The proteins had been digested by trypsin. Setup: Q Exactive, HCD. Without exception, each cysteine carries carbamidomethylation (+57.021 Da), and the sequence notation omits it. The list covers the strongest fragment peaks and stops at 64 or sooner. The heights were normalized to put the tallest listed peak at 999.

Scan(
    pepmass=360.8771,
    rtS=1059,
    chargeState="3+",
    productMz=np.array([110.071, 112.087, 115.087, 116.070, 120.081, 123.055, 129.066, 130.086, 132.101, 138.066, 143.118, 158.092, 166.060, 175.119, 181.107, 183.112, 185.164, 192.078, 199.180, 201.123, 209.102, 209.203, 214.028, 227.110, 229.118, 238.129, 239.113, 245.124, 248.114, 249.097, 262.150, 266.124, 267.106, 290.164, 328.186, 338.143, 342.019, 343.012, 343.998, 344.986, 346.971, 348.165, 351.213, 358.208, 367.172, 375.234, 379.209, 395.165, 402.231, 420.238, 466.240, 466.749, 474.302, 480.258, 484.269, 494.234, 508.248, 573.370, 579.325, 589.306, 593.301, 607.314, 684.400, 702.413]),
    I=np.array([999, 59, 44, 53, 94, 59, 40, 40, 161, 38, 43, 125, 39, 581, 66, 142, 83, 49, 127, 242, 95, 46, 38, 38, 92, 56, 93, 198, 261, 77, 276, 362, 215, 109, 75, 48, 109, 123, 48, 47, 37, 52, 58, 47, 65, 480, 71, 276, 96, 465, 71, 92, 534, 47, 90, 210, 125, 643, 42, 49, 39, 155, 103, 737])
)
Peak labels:
110.071 immonium H
702.413 y6
573.370 y5
175.119 y1
474.302 y4
375.234 y3
420.238 y7++
266.124 int. GAH
262.150 y2
395.165 int. GAHE
201.123 int. IS
267.106 int. HE
245.124 y2-NH3
607.314 b6
183.112 int. IS-H2O
158.092 y1-NH3
508.248 b5
684.400 y6-H2O
209.102 int. AH
239.113 int. HE-CO
229.118 int. EV
484.269 y9++
249.097 int. HE-H2O
328.186 int. EVV
379.209 b4
181.107 int. AH-CO
112.087 immonium R-NH3
351.213 a4
589.306 b6-H2O
338.143 int. AHE
480.258 a5
358.208 y3-NH3
143.118 a2
579.325 a6
129.066 int. GA
Possible identities:
  LGAHEVVISR (high)
Monoisotopic mass: 1079.6087 Da
Explained intensity: 77%
Bonds covered: 8 of 9
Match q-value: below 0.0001
Residues whose order the peaks leave open: G2-A3